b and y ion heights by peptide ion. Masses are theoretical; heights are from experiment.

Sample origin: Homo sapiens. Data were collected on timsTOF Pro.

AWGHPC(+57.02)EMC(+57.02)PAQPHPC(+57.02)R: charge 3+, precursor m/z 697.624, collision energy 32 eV
	285.134 502 (y4^2)
	333.661 513 (y5^2)
	432.202 894 (y3)
	433.208 745 (y7^2)
	452.204 342 (b4)
	481.735 679 (y8^2)
	565.204 502 (b9^2)
	569.261 315 (y4)
	613.731 640 (b10^2)
	666.314 999 (y5)
	713.279 447 (b12^2)
	771.807 226 (y12^2)
	794.373 524 (y6)
	820.333 596 (y13^2)
	838.330 298 (b7)
	865.410 447 (y7)
	962.463 486 (y8)
	969.371 601 (b8)
	1122.493 232 (y9)
	1129.401 254 (b9)
	1425.550 326 (b12)

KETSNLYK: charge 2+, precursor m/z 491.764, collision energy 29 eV
	310.176 471 (y2)
	359.193 189 (b3)
	423.260 285 (y3)
	446.225 204 (b4)
	537.303 183 (y4)
	560.267 549 (b5)
	624.335 378 (y5)
	673.352 327 (b6)
	725.383 999 (y6)
	836.415 444 (b7)
	854.425 306 (y7)

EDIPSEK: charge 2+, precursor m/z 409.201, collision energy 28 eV
	245.077 999 (b2)
	276.155 472 (y2)
	363.187 782 (y3)
	460.240 899 (y4)
	573.324 434 (y5)
	688.351 769 (y6)

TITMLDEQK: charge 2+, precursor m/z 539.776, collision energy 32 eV
	275.171 636 (y2)
	316.187 903 (b3)
	404.214 452 (y3)
	519.241 656 (y4)
	632.325 999 (y5)
	675.338 172 (b6)
	763.365 668 (y6)
	804.381 516 (b7)
	864.413 547 (y7)
	932.439 566 (b8)
	977.497 484 (y8)

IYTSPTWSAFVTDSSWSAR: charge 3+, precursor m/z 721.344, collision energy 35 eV
	246.156 474 (y2)
	347.169 999 (y6^2)
	378.202 508 (b3)
	519.267 268 (y4)
	663.335 245 (b6)
	693.331 417 (y6)
	808.358 491 (y7)
	909.406 440 (y8)
	1007.483 297 (b9)
	1008.474 211 (y9)
	1155.543 297 (y10)
	1226.580 74 (y11)

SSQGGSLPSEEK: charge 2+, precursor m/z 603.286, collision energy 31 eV
	589.283 999 (y5)
	702.367 980 (y6)
	789.399 747 (y7)
	846.420 859 (y8)
	903.442 523 (y9)
	1031.500 364 (y10)
	1059.459 290 (b11)